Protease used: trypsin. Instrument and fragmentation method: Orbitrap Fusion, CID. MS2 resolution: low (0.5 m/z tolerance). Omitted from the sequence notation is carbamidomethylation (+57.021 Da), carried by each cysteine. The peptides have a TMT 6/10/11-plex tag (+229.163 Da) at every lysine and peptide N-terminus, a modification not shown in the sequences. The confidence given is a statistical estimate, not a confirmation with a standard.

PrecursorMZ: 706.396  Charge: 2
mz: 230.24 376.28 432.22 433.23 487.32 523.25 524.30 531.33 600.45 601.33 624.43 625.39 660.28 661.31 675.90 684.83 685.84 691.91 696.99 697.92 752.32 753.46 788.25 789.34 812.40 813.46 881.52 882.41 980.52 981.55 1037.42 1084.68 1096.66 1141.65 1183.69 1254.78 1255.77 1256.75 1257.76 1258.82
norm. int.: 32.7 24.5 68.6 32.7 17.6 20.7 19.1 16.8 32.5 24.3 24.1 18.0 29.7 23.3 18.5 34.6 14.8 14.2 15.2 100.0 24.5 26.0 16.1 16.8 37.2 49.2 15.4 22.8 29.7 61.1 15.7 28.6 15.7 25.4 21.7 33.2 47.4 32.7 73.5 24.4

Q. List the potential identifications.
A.
1. SDVEQTFK - high, 99%

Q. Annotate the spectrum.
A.
- 376.28: y1
- 523.25: y2
- 624.43: y3
- 752.32: y4
- 881.52: y5
- 980.52: y6
- 432.22: b2
- 531.33: b3
- 660.28: b4
- 788.25: b5

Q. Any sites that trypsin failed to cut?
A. Zero missed sites.